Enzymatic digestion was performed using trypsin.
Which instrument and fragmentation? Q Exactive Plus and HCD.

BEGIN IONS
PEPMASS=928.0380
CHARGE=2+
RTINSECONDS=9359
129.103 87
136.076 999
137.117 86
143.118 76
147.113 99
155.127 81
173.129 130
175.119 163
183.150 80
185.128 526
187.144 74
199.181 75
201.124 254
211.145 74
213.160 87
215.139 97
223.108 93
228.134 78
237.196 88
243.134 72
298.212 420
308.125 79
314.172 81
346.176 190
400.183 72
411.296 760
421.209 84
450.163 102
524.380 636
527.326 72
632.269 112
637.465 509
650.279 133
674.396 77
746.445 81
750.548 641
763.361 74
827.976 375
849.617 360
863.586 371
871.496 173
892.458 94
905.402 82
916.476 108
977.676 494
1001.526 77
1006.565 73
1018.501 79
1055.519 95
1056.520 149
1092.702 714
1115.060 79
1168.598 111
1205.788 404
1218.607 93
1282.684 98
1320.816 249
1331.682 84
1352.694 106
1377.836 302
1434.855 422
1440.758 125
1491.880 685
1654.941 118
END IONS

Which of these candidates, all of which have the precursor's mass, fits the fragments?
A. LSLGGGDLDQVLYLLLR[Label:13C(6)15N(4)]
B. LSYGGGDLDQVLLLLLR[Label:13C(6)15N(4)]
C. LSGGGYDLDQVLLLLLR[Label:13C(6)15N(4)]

LSYGGGDLDQVLLLLLR[Label:13C(6)15N(4)], labeled B. b and y ions matched in the spectrum: 11 for A, 24 for B and 19 for C.

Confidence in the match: 0.99
Fragment ions: immonium Y at 136.076, y3 at 411.296, y9 at 1092.702, y14 at 1491.880, y6 at 750.548, y4 at 524.380, y1 at 185.128, y5 at 637.465, y8 at 977.676, y13 at 1434.855, y2 at 298.212, y10 at 1205.788, y15^2 at 827.976, y7 at 849.617, y12 at 1377.836, b2 at 201.124, y11 at 1320.816, b3-H2O at 346.176, y16^2 at 871.496, b7 at 650.279, a2 at 173.129, y15 at 1654.941, b7-H2O at 632.269, b12 at 1218.607, internal VL at 213.160, b13 at 1331.682, b4 at 421.209, y14^2 at 746.445, internal SYG at 308.125, internal QV at 228.134, b8 at 763.361